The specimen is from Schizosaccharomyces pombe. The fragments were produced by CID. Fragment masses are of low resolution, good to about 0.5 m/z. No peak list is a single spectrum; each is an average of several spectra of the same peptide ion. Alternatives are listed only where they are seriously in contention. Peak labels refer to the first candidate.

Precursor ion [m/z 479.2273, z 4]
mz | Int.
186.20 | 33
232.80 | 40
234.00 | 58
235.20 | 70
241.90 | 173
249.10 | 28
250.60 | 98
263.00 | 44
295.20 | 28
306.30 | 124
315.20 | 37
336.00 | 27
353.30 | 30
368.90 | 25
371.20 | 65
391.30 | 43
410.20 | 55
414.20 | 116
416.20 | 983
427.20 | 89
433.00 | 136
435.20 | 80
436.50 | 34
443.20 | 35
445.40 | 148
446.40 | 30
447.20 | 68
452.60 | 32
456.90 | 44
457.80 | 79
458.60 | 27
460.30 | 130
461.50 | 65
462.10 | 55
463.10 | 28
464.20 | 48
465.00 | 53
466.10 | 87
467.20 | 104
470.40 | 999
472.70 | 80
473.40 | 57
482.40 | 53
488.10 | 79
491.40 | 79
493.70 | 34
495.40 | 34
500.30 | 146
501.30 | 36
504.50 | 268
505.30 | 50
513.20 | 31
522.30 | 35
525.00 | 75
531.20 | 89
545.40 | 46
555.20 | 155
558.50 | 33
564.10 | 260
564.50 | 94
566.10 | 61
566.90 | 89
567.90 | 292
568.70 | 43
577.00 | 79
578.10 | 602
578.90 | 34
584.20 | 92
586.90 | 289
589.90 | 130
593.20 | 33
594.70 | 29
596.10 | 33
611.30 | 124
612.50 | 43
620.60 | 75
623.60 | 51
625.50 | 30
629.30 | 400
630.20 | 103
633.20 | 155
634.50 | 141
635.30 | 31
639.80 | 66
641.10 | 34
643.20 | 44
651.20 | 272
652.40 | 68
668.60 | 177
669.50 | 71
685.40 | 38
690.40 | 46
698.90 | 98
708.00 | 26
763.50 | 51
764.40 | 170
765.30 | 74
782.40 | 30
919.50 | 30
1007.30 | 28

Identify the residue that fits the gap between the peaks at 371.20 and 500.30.
They sit 129.10 apart, and that matches glutamate (E) (residue mass 129.04).

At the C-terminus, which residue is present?
Lysine [K].

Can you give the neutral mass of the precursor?
It is 1912.880 Da, since (m/z − 1.00728) × 4 gives that value.

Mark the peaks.
371.20 (y3), 500.30 (y4), 250.60 (y4^2), 629.30 (y5), 445.40 (y7^2), 566.90 (y9^2), 416.20 (y10^3), 531.20 (y13^3), 782.40 (b7), 586.90 (b10^2), 611.30 (y5-H2O), 435.20 (b4-H2O), 651.20 (b6-H2O), 764.40 (b7-H2O), 578.10 (b10-H2O^2), 634.50 (b11-H2O^2), 698.90 (b12-H2O^2), 501.30 (y4 13C), 630.20 (y5 13C), 765.30 (b7-H2O 13C)

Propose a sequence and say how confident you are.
{"EGHESEIKDFIEEHSK": 0.99}

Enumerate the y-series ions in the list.
y3, y4, y5, y7, y9, y10 and y13.

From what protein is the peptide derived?
Intracellular protein transport protein uso1 (uso1, Q09857), residues 722 to 737.